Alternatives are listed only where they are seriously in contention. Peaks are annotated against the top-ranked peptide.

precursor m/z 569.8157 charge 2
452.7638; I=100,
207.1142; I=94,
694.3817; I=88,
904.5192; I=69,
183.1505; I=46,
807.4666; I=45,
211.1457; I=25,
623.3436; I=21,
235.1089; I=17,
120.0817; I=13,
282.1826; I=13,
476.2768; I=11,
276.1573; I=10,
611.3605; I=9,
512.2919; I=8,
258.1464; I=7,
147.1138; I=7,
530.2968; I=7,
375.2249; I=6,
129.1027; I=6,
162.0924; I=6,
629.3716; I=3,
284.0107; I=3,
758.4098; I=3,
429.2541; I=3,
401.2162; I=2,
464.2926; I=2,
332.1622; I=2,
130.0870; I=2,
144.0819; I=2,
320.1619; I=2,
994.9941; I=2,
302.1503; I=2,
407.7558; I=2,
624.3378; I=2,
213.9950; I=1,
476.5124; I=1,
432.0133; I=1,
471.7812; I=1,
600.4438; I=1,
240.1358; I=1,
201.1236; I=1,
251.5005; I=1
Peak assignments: 120.0817 = Imm-F, 129.1027 = y1-H2O, 130.0870 = y1-NH3, 147.1138 = y1, 183.1505 = internal-PL-CO, 201.1236 = internal-TV, 207.1142 = a2, 211.1457 = internal-PL, 235.1089 = b2, 258.1464 = y2-H2O, 276.1573 = y2, 282.1826 = internal-PLA, 302.1503 = internal-AFT-H2O, 320.1619 = internal-AFT, 332.1622 = b3, 375.2249 = y3, 429.2541 = internal-FPLA, 452.7638 = y8 2+, 476.2768 = y4, 530.2968 = internal-PLAFT, 623.3436 = y5, 629.3716 = internal-PLAFTV, 694.3817 = y6, 807.4666 = y7, 904.5192 = y8
Ranking:
1. SFPLAFTVEK [0.99]
Molecular formula: C55H83N11O15
Mass error: +8.6 ppm
Backbone bonds with an ion: 8 of 9
Organism: Homo sapiens

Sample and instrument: Sample origin: Homo sapiens. Fragmentation technique: HCD.